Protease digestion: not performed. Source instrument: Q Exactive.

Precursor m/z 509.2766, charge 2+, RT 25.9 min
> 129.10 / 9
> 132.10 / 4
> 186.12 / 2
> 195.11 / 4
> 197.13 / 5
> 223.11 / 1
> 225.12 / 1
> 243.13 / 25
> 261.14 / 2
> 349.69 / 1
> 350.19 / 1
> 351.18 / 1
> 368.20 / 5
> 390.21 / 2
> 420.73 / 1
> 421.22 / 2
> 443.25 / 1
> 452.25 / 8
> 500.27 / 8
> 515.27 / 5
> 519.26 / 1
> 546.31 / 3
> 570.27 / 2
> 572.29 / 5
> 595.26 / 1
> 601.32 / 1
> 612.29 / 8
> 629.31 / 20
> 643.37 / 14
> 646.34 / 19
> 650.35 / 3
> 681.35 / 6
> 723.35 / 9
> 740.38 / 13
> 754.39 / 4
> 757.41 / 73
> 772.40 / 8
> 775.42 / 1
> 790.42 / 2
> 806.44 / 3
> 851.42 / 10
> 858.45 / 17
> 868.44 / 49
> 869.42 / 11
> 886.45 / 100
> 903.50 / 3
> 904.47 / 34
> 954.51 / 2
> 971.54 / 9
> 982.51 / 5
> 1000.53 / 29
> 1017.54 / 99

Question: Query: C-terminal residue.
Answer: Leucine or isoleucine (L/I).

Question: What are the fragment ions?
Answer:
* 132.10 = y1 +L
* 261.14 = y2 +E
* 650.35 = y6
* 806.44 = y7 +R
* 903.50 = y8 +P
* 452.25 = y8^2
* 368.20 = b3 +NPR
* 515.27 = b4 +F
* 572.29 = b5 +G
* 629.31 = b6 +G
* 757.41 = b7 +K
* 886.45 = b8 +E
* 243.13 = y2-18
* 443.25 = y8-18^2
* 350.19 = b3-18
* 351.18 = b3-17
* 612.29 = b6-17
* 740.38 = b7-17
* 868.44 = b8-18
* 869.42 = b8-17
* 601.32 = a6
* 500.27 = precursor-18^2
* 1017.54 = precursor
* 186.12 = int GK
* 390.21 = int FGGK
* 643.37 = int PRFGGK

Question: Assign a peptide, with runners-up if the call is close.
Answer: NPRFGGKEL
Estimated confidence: 99%

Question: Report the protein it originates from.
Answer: DNA replication licensing factor MCM6 (MCM6, Q14566), residues 307 to 315.